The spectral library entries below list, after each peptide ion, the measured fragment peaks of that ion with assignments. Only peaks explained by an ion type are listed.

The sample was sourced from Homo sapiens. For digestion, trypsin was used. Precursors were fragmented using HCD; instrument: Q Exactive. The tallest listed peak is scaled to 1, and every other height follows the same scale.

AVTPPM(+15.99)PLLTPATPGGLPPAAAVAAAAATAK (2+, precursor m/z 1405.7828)
#1 171.11 (0.113) <b2>
#2 266.15 (0.123) <PPA internal>
#3 319.20 (0.128) <y3>
#4 325.19 (0.133) <PGGL internal>
#5 337.19 (0.175) <PPAA internal>
#6 342.15 (0.564) <PPM(+15.99) internal>
#7 390.24 (0.118) <y4>
#8 408.23 (0.212) <PPAAA internal>
#9 443.20 (0.201) <TPPM(+15.99) internal>
#10 461.27 (0.138) <y5>
#11 507.29 (0.189) <PPAAAV internal>
#12 532.31 (0.143) <y6>
#13 552.29 (0.282) <PPM(+15.99)PL internal>
#14 603.35 (0.120) <y7>
#15 613.30 (0.218) <b6>
#16 665.37 (0.336) <PPM(+15.99)PLL internal>
#17 674.38 (0.188) <y8>
#18 773.46 (0.099) <y9>
#19 823.45 (0.136) <b8>
#20 872.53 (0.102) <b9-CH4SO>
#21 936.53 (0.298) <b9>
#22 973.57 (0.223) <b10-CH4SO>
#23 1019.57 (0.142) <b10-H2O>
#24 1037.57 (0.440) <b10>
#25 1083.61 (0.091) <y13>
#26 1180.67 (0.933) <y14>
#27 1261.70 (0.102) <y28-NH3 2+>
#28 1270.22 (0.530) <y28 2+>
#29 1306.70 (0.101) <b13>
#30 1504.85 (0.746) <y18>
#31 1605.91 (0.122) <y19>
#32 1773.99 (1.000) <y21>
#33 1875.04 (0.299) <y22>
#34 2198.26 (0.098) <y25>
Confidence: confident